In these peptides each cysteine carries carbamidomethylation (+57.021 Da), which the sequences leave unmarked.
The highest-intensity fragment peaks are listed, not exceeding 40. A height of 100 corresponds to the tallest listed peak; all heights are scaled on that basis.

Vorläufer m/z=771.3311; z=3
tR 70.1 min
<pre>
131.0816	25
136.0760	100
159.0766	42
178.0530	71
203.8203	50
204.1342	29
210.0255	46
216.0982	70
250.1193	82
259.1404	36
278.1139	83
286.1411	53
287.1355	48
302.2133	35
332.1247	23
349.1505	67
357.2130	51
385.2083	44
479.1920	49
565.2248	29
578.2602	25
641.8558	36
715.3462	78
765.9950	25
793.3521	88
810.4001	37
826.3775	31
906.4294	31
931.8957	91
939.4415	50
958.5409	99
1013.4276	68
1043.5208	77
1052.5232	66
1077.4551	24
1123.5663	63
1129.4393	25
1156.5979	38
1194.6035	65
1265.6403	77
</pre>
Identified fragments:
204.1342,y2
479.1920,y4
578.2602,y5
793.3521,y7
906.4294,y8
931.8957,y17^2
1013.4276,y18^2
1077.4551,y20^2
159.0766,b2
216.0982,b3
287.1355,b4
1129.4393,b12
131.0816,a2
259.1404,a4
286.1411,internal-DLG
349.1505,internal-GGAY
136.0760,Imm-Y
Proposed sequence: TGGAYGEDLGADYNLSQVCDGK with a sodium ion in place of a proton (+21.982 Da) (unlocalised)
Estimated confidence: toss-up
Close rivals: nothing close
Precursor neutral mass: 2310.971 Da

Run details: Species of origin: Homo sapiens. Sample conditions: strain: NB4; material: cells; genotype: BirA* ligase only (control); extract: neutravidin pulldown of biotinylated proteins; method: BioID, label-free DDA, Q Exactive HF-X. The enzyme used for digestion was trypsin. Fragmentation = HCD.